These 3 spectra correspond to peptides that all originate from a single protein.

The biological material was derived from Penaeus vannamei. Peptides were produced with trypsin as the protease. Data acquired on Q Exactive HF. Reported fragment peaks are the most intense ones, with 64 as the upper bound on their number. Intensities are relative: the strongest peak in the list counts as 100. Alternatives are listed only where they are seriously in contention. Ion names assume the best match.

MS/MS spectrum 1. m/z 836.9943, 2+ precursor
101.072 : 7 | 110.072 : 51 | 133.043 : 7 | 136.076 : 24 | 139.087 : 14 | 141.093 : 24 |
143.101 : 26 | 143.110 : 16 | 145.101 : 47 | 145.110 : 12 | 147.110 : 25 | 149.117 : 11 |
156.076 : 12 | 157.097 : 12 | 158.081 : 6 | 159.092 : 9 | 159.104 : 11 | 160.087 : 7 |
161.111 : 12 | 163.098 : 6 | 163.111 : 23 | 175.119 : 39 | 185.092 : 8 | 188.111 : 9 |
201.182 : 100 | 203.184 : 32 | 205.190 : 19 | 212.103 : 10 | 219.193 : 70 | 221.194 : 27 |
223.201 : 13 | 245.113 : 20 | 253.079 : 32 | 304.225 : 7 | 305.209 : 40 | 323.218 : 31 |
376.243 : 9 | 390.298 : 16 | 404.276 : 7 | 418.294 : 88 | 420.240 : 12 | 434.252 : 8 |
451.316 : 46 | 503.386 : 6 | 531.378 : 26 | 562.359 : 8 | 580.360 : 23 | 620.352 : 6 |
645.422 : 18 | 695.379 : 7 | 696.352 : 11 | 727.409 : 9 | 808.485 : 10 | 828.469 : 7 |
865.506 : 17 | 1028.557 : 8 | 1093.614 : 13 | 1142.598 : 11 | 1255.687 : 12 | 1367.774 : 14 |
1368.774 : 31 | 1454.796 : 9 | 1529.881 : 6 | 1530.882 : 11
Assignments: {"451.316": "y1 +K(itraq8)", "580.360": "y2 +E", "695.379": "y3 +N(deam)", "1028.557": "y6 +YGL", "1142.598": "y7 +N", "1255.687": "y8 +I", "418.294": "b1 +(itraq8)-L", "531.378": "b2 +I", "645.422": "b3 +N", "808.485": "b4 +Y", "865.506": "b5 +G", "1093.614": "b7 +LN(deam)", "390.298": "a1", "503.386": "a2", "828.469": "prec-NH3²⁺", "136.076": "Imm-Y"}
Proposed sequence: (itraq8)-LINYGLN(deam)EK(itraq8)
Posterior probability: 99%

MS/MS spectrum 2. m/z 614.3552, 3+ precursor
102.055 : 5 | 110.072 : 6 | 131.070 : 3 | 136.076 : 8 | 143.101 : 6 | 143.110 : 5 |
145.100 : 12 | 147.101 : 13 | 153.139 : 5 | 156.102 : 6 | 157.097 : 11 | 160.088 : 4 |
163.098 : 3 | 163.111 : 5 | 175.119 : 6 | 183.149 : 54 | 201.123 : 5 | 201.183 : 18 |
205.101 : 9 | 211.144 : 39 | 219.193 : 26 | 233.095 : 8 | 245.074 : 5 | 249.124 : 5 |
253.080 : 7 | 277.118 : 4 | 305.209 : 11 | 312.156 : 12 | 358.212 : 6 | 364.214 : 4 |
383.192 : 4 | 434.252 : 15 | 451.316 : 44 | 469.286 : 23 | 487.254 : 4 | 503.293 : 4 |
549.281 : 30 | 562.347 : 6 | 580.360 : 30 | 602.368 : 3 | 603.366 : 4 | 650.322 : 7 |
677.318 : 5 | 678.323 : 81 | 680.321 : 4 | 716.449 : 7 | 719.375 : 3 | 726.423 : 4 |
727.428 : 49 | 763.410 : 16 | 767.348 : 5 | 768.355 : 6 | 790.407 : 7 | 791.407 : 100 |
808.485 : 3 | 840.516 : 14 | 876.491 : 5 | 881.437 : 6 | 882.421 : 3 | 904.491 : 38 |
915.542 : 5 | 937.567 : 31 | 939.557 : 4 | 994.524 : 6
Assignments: {"451.316": "y1 +K(itraq8)", "580.360": "y2 +E", "727.428": "y3 +F", "364.214": "y3²⁺", "840.516": "y4 +L", "937.567": "y5 +P", "469.286": "y5²⁺", "434.252": "b1 +(itraq8)-E", "549.281": "b2 +D", "678.323": "b3 +E", "791.407": "b4 +L", "904.491": "b5 +I", "562.347": "y2-H2O", "763.410": "a4", "876.491": "a5", "183.149": "int IP-CO", "211.144": "int IP", "249.124": "int FE-CO", "277.118": "int FE", "358.212": "int PLF", "487.254": "int PLFE", "102.055": "Imm-E"}
Proposed sequence: (itraq8)-EDELIPLFEK(itraq8)
Posterior probability: 99%

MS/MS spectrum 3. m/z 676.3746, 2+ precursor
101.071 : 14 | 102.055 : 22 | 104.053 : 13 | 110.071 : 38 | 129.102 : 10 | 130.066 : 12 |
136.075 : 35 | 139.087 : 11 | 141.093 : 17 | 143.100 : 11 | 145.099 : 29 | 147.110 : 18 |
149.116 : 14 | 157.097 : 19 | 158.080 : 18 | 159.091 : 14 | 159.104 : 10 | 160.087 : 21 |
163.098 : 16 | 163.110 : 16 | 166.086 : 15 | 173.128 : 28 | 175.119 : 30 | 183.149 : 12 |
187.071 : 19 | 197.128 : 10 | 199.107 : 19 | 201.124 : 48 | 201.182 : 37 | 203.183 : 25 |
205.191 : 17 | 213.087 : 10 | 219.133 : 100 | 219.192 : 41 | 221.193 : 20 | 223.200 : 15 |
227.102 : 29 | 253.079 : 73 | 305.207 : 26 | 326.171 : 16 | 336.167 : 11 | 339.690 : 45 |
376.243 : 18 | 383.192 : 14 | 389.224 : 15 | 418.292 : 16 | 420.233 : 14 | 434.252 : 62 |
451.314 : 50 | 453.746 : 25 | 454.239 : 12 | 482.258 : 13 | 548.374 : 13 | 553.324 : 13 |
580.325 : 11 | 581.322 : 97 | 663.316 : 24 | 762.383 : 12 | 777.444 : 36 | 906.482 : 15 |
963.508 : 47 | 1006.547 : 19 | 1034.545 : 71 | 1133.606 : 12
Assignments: {"219.133": "y2 +TV", "434.252": "b1 +(itraq8)-E", "581.322": "b2 +F", "777.444": "b4 +PV", "906.482": "b5 +E", "963.508": "b6 +G", "1034.545": "b7 +A", "1133.606": "b8 +V", "201.124": "y2-H2O", "553.324": "a2", "1006.547": "a7", "326.171": "int PVE", "383.192": "int PVEG", "102.055": "Imm-E"}
Proposed sequence: (itraq8)-EFPVEGAVTV
Posterior probability: 99%

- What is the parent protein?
  RRM domain-containing protein (C7M84_008603, A0A3R7SSF9).

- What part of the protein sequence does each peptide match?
  LINYGLNEK (25-33), EFPVEGAVTV (62-71), EDELIPLFEK (170-179).

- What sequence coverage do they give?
  29 of the 352 residues, or 8%.